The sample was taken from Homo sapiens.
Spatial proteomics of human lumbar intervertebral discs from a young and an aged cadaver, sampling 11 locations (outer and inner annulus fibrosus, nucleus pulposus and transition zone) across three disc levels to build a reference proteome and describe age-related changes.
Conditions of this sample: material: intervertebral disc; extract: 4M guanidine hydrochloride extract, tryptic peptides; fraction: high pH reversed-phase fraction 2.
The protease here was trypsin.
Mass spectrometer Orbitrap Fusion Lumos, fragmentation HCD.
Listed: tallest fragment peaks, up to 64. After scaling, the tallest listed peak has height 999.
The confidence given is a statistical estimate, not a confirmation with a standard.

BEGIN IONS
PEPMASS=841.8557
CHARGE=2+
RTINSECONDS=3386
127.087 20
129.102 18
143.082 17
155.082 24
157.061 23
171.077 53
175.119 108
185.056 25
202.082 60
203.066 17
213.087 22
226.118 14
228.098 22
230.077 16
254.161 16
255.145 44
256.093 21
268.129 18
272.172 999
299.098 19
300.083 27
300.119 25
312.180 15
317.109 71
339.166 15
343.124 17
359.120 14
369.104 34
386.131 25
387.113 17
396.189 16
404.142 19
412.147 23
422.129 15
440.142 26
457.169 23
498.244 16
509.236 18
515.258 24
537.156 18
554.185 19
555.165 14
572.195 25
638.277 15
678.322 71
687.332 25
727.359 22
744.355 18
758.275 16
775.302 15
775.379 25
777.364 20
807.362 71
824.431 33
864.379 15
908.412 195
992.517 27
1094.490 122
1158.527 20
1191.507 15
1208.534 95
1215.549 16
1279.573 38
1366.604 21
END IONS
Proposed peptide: SNDSANWTEYQDPR (99%)
Mods: none
Elemental formula: C70H99N21O28
Precursor error: +0.0 ppm
Share of listed intensity explained: 75%
Bond coverage: 11 of 13
Taxon: Homo sapiens
Precursor neutral mass: 1681.697 Da
Residues whose order the peaks leave open: S1-N2, Q11-D12
Peak annotations: [(175.119, "y1"), (185.056, "b2-NH3"), (202.082, "b2"), (203.066, "internal-DS"), (213.087, "internal-DP"), (230.077, "internal-ND"), (254.161, "y2-H2O"), (255.145, "y2-NH3"), (272.172, "y2"), (299.098, "b3-H2O"), (300.083, "b3-NH3"), (317.109, "b3"), (386.131, "b4-H2O"), (387.113, "b4-NH3"), (404.142, "b4"), (457.169, "b5-H2O"), (515.258, "y4"), (572.195, "b6-NH3"), (678.322, "y5"), (758.275, "b7-NH3"), (775.302, "b7"), (807.362, "y6"), (908.412, "y7"), (1094.490, "y8"), (1191.507, "y9-NH3"), (1208.534, "y9"), (1279.573, "y10"), (1366.604, "y11")]